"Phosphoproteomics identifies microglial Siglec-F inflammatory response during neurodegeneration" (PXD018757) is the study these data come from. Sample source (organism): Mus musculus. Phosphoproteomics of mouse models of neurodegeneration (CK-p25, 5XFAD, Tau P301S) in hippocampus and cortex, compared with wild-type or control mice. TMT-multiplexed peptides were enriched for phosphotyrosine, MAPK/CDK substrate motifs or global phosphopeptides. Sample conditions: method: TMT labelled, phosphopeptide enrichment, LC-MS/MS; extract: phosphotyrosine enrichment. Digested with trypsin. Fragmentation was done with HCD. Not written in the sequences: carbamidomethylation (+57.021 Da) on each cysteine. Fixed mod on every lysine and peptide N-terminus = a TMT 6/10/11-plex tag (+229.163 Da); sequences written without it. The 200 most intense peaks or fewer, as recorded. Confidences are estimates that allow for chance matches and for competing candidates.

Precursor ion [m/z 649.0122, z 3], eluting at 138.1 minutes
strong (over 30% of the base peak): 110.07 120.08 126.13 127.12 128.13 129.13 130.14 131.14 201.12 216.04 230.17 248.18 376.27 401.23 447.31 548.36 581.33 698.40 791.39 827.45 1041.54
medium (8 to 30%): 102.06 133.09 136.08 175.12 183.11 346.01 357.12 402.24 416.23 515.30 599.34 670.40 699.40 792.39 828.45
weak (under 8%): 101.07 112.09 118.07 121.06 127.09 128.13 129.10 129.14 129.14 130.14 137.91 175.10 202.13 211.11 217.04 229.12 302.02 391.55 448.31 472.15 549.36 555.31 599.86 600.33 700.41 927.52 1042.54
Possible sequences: {"GNPTVEVDLY(+79.97)TAK": "99%"}
Modified residues: phosphorylation on Y10; Molecular formula: C78[13C]8H140N17[15N]2O29P; Calculated mass: 1944.0011 Da; Precursor error: +7.0 ppm; Bonds covered: 9 of 12; Neutral mass: 1944.015 Da
Explained peaks: 102.06 (imm(E)); 126.13 (reporter ion); 127.12 (reporter ion); 128.13 (reporter ion); 128.13 (reporter ion); 129.13 (reporter ion); 129.14 (reporter ion); 129.14 (reporter ion); 130.14 (reporter ion); 130.14 (reporter ion); 131.14 (reporter ion); 136.08 (imm(Y)); 183.11 (internal TV-H2O); 201.12 (internal TV); 202.13 (internal TV M+1); 211.11 (internal VE-H2O); 216.04 (imm(Y(ph))); 217.04 (imm(Y(ph)) M+1); 229.12 (internal VE); 230.17 (intact tag); 357.12 (internal LY(+79.97)); 376.27 (y1+); 401.23 (b2+); 402.24 (b2+ M+1); 447.31 (y2+); 448.31 (y2+ M+1); 472.15 (internal DLY(+79.97)); 548.36 (y3+); 549.36 (y3+ M+1); 581.33 (b4-H2O+); 599.34 (b4+); 670.40 (a5+); 698.40 (b5+); 699.40 (b5+ M+1); 700.41 (b5+ M+2); 791.39 (y4+); 792.39 (y4+ M+1); 827.45 (b6+); 828.45 (b6+ M+1); 1041.54 (b8+); 1042.54 (b8+ M+1)